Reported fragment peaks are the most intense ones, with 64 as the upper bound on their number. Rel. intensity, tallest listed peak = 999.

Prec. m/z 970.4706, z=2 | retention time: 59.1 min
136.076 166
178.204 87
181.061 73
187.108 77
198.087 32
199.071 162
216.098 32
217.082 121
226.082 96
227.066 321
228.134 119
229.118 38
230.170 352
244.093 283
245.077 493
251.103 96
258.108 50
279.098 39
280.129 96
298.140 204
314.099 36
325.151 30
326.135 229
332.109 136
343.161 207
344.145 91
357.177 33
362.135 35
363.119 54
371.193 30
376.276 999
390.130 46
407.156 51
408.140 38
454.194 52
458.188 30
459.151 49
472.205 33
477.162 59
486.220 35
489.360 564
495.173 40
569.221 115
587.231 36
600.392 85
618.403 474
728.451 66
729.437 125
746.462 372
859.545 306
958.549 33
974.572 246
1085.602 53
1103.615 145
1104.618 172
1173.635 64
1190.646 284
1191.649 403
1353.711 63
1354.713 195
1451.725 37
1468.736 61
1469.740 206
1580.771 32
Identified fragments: y1 (376.28) | y2 (489.36) | y3 (618.40) | y4 (746.46) | y5 (859.55) | y6 (974.57) | y7 (1103.62) | y8 (1190.65) | y9 (1353.71) | y10 (1468.74) | b2 (245.08) | b3 (344.15) | b4 (472.21) | b5 (587.23) | y3-H2O (600.39) | y4-H2O (728.45) | y4-NH3 (729.44) | y7-H2O (1085.60) | b2-H2O (227.07) | b3-H2O (326.14) | b4-H2O (454.19) | b5-H2O (569.22) | a2 (217.08) | int(QD-CO) (216.10) | int(VQ) (228.13) | int(DL) (229.12) | int(QD) (244.09) | int(YS) (251.10) | int(QE) (258.11) | int(DY) (279.10) | int(SED-H2O) (314.10) | int(SED) (332.11) | int(DVQ) (343.16) | int(DLQ) (357.18) | int(LQE) (371.19) | int(QDY) (407.16) | int(DVQD) (458.19) | int(EDLQ) (486.22) | int(DYSE) (495.17) | imm(Y) (136.08) | intact tag (230.17) | y7 13C (1104.62) | y8 13C (1191.65)
Shortlist: {"EDVQDYSEDLQEIK(+229.16)": "99%"}
Modifications: a TMT 6/10/11-plex tag on K14
Precursor mass error: +0.3 ppm
Explained intensity: 82%
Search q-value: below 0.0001
Neutral mass: 1938.927 Da
Residues the ladder does not order: E1-D2

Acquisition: Organism: Mus musculus. Study of how liver-specific loss of the biotin ligase Hlcs, which removes all biotin-dependent carboxylation, changes the liver proteome. Livers of 24 h fasted Hlcs floxed mice injected with eGFP (control) or iCre virus were pooled in one TMT 10-plex set and fractionated into 24 fractions. Cleaved with trypsin. For these measurements the instrument was Orbitrap Fusion Lumos and fragmentation was done by HCD.